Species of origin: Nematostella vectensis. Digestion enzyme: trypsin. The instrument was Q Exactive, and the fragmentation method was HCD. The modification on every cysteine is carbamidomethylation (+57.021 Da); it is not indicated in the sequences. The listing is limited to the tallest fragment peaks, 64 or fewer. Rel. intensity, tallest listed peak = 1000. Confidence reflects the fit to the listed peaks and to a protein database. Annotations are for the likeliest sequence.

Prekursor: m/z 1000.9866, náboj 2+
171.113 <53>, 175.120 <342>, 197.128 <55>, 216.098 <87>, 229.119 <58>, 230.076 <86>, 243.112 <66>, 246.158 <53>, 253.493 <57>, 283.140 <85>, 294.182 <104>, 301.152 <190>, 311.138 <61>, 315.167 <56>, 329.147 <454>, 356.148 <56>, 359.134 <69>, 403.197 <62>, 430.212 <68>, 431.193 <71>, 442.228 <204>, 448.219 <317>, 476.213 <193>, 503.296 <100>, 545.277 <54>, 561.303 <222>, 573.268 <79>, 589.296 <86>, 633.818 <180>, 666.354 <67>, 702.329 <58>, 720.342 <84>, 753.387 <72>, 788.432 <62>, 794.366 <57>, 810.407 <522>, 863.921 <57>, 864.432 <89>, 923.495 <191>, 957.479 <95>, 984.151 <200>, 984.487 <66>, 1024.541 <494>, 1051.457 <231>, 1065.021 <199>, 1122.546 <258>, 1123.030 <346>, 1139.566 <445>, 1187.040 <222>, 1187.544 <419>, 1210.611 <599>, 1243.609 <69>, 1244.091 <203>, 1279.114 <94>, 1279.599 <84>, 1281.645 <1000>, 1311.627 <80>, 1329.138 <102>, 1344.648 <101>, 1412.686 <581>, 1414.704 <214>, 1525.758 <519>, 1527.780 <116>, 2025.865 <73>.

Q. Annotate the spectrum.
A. 171.113 is int LG, 175.120 is y1, 230.076 is int N[+0.9840]GG, 246.158 is y2, 329.147 is int N[+0.9840]GGV, 359.134 is b4-H2O, 448.219 is a5, 476.213 is b5, 503.296 is y5, 561.303 is a6, 589.296 is b6, 666.354 is y6, 702.329 is b7-H2O, 720.342 is b7, 753.387 is y7, 810.407 is y8, 923.495 is y9, 1024.541 is y10, 1122.546 is y11-NH3, 1139.566 is y11, 1210.611 is y12, 1281.645 is y13, 1412.686 is y14, 1525.758 is y15

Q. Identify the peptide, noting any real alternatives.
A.
- FN[+0.9840]GGVLMAADTLGSYGSLAR | 0.95